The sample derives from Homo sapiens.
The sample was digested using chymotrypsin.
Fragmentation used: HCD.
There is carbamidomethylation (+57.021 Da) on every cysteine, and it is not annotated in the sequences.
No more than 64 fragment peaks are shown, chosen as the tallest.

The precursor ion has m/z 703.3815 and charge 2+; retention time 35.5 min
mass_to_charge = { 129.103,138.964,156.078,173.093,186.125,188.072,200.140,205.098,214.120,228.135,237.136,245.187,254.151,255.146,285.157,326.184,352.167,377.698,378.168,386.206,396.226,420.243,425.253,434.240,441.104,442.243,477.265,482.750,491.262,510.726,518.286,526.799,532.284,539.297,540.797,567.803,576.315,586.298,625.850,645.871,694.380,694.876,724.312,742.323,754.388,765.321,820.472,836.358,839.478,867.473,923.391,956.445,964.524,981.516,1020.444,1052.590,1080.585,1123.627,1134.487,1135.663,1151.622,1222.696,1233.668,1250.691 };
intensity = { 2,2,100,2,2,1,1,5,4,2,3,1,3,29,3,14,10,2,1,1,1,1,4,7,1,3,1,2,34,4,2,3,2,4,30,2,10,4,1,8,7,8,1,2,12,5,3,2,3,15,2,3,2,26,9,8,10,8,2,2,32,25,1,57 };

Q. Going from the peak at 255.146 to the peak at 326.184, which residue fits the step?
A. That is a gap of 71.038, so it matches alanine (A) (residue mass 71.037).

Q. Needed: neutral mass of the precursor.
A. A neutral mass of 1404.748 Da follows from (m/z − 1.00728) × 2.

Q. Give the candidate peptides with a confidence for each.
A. DAVRGSPAINVAVH (confident)

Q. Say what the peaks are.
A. y1 at 156.078 | int. NV-28 at 186.125 | int. IN-28 at 200.140 | int. NV at 214.120 | int. IN at 228.135 | y2-18 at 237.136 | y2 at 255.146 | int. NVA at 285.157 | y3 at 326.184 | b8(2+) at 377.698 | int. PAIN at 396.226 | y4 at 425.253 | b9(2+) at 434.240 | b4 at 442.243 | b10-17(2+) at 482.750 | b10(2+) at 491.262 | b11-17(2+) at 532.284 | y5 at 539.297 | b11(2+) at 540.797 | b12-17(2+) at 567.803 | b12(2+) at 576.315 | b6 at 586.298 | b13(2+) at 625.850 | y13(2+) at 645.871 | precursor-18(2+) at 694.380 | precursor-17(2+) at 694.876 | b8 at 754.388 | y8 at 820.472 | a9 at 839.478 | b9 at 867.473 | y10 at 964.524 | b10 at 981.516 | a11 at 1052.590 | b11 at 1080.585 | a12 at 1123.627 | b12 at 1151.622 | a13 at 1222.696 | b13-17 at 1233.668 | b13 at 1250.691

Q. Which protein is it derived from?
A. Transthyretin (TTR, P02766), residues 38 to 51.

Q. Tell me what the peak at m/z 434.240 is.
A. mz=434.240; ion=b9(2+); description=the first 9 residues (DAVRGSPAI), charge 2+

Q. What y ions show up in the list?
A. y1, y2, y3, y4, y5, y8, y10 and y13.

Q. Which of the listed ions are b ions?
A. b4, b6, b8, b9, b10, b11, b12 and b13.